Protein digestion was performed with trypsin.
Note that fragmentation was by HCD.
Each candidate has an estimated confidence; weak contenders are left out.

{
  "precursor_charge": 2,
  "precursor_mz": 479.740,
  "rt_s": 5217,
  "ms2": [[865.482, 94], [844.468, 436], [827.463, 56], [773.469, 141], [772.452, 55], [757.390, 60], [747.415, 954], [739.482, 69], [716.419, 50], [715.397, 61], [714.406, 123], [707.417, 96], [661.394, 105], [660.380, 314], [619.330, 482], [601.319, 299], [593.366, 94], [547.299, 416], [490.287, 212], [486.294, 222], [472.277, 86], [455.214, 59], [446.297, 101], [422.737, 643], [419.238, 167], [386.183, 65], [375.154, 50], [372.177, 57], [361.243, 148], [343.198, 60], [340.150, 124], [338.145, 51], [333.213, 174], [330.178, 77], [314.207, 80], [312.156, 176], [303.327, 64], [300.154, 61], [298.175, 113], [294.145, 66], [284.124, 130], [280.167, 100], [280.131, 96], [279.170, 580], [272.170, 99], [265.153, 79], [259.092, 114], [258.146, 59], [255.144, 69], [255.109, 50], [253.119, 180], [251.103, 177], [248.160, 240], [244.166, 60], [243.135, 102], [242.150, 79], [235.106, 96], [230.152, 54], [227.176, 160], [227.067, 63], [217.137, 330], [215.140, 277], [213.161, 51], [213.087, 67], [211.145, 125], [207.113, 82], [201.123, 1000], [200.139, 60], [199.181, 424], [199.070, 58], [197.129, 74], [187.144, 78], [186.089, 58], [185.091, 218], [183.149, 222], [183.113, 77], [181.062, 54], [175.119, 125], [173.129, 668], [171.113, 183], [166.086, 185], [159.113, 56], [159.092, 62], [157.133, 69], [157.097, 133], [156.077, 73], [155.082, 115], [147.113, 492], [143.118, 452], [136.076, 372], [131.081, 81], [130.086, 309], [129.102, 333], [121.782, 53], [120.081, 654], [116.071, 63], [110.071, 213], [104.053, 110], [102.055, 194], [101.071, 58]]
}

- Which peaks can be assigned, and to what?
  y1 +K at 147.113; y2 +T at 248.160; y3 +L at 361.243; y4 +E at 490.287; y5 +E at 619.330; b2 +(pyro)-QD at 227.067; b3 +I at 340.150; y1-H2O at 129.102; y1-NH3 at 130.086; y2-H2O at 230.152; y4-H2O at 472.277; y5-H2O at 601.319; y6-H2O at 714.406; a2 at 199.070; a3 at 312.156; imm. Q at 101.071; imm. E at 102.055

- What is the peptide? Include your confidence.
  (pyro)-QDIEELTK
Conf.: 99%

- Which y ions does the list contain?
  y1, y2, y3, y4 and y5.

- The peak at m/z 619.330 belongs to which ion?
  For m/z 619.330, the assignment is y5: the last 5 residues (EELTK), charge 1+.

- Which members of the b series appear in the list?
  b2 and b3.